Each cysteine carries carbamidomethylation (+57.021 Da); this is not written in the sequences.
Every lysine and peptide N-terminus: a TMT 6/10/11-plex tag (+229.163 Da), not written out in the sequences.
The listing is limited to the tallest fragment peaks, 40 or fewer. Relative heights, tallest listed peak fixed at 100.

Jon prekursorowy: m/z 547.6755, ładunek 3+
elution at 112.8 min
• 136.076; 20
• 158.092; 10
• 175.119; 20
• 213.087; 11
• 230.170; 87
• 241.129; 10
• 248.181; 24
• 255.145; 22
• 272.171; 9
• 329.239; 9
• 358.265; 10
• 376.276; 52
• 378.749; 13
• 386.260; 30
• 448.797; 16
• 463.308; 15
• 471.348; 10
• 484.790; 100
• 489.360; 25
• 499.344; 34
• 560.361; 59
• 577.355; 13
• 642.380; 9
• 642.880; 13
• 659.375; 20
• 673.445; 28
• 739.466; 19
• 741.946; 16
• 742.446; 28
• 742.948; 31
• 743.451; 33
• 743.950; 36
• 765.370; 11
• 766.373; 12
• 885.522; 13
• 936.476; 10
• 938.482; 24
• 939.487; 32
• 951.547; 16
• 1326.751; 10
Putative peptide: GVITRPDLPSK
Conf.: almost certain
Mods: only the fixed ones
Chemical formula: C68[13C]8H131N17[15N]2O20
Monoisotopic mass: 1640.0027 Da
Bonds covered: 7 of 10
Protein match: Structural maintenance of chromosomes flexible hinge domain-containing protein 1 (SMCHD1, A6NHR9)
Measured neutral mass: 1640.005 Da
Order not fixed by the main ion series: G1-V2, T4-R5, P6-D7
What each peak is: 213.087 internal PD, 230.170 tag ion, 272.171 y3-NH3^2, 358.265 a2, 376.276 y1, 378.749 b5^2, 386.260 b2, 463.308 y2, 471.348 a3, 484.790 b7^2, 499.344 b3, 560.361 y3, 673.445 y4, 739.466 b5-NH3, 885.522 y6, 951.547 b7-NH3

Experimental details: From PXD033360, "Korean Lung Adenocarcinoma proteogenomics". organism=Homo sapiens. The sample: material: lung tissue; clinical group: never-smoker lung adenocarcinoma without EGFR or ALK alteration; extract: tryptic peptides, high-pH reversed-phase fraction, global proteome; fraction: 10. The protein sample was treated with trypsin for digestion. Mass spectrometer Q Exactive, fragmentation HCD.